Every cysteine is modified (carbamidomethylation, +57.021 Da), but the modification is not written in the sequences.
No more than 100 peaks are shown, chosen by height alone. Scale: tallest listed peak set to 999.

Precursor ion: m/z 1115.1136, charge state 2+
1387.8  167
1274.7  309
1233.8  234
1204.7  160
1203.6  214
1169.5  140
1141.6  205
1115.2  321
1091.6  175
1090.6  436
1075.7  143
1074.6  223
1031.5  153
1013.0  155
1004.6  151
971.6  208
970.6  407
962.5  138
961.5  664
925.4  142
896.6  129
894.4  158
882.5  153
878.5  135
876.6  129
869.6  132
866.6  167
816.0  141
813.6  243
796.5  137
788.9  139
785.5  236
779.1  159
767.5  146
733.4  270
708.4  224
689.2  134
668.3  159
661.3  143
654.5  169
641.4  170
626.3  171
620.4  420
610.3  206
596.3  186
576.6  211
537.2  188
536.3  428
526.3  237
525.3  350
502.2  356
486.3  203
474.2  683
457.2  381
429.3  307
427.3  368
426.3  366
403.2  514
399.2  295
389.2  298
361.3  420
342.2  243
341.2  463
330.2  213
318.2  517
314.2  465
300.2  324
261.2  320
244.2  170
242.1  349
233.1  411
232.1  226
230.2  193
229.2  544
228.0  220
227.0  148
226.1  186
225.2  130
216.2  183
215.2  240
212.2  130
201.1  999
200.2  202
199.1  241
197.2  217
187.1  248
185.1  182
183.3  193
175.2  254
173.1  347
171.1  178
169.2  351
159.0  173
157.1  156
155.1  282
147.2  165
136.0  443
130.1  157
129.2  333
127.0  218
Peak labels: y1 +K 147.2, y6 620.4, y7 +L 733.4, y9 +PM 961.5, y10 +E 1090.6, y11 +I 1203.6, y12 +A 1274.7, y13 +L 1387.8, y16²⁺ +GSV 816.0, b2 +GP 155.1, b3 +Y 318.2, b5 +LA 502.2, y1-H2O 129.2, y4-NH3 389.2, b3-H2O 300.2, a2 127.0, a4 403.2, a5 474.2, imm(Y) 136.0, y9 isotope 962.5, y10 isotope 1091.6, y11 isotope 1204.7
Matches:
1) GPYLAPGSVLAIEPMLTLGTTK, probability 0.99
Modified residues: none
Monoisotopic mass: 2228.2126 Da
Precursor error: +0.0 ppm
Share of listed intensity explained: 28%
Bond coverage: 12 of 21
Protein match: Methionine aminopeptidase (map-1, I7FYA7)
Protein's organism: Mycolicibacterium smegmatis
Order taken from the database: G1-P2, L4-A5, G7-V9, P14-M15, T17-T21

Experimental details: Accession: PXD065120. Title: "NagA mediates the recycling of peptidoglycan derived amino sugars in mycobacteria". Sample species: Mycolicibacterium smegmatis. Experimental condition: material: whole cells; medium: Middlebrook 7H9; time: mid-exponential phase (OD600 0.8); genotype: wild type. Proteolysis: trypsin. Data acquired on Orbitrap Fusion. Low-resolution MS/MS; allow 0.5 m/z on fragment masses.